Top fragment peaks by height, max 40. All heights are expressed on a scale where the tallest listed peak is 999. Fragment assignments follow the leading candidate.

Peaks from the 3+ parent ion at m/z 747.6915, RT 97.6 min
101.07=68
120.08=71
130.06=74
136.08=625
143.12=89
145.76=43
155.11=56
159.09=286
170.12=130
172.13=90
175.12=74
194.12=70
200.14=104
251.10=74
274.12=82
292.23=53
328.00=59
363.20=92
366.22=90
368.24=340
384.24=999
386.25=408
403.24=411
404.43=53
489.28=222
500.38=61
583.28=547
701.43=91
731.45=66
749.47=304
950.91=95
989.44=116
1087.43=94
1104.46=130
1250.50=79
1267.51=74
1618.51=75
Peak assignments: Imm-F at 120.08 | Imm-Y at 136.08 | Imm-W at 159.09 | y1+ at 175.12 | y3+ at 363.20 | b3+ at 489.28 | y5+ at 583.28 | b5+ at 701.43 | y8+ at 989.44 | y9-NH3+ at 1087.43 | y9+ at 1104.46 | y10-NH3+ at 1250.50 | y10+ at 1267.51
Candidates:
  FVK(+114.04)LVSWYDNEYGYSTR (confidence 0.99)
PTMs: a diglycine remnant of ubiquitin on K3
Monoisotopic mass: 2240.0538 Da
Error: -0.5 ppm
Share of listed intensity explained: 39%
Backbone bonds with an ion: 8 of 16

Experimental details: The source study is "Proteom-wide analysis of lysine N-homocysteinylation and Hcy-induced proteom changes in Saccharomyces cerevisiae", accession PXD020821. The digestion used trypsin. Spectrometer: Q Exactive.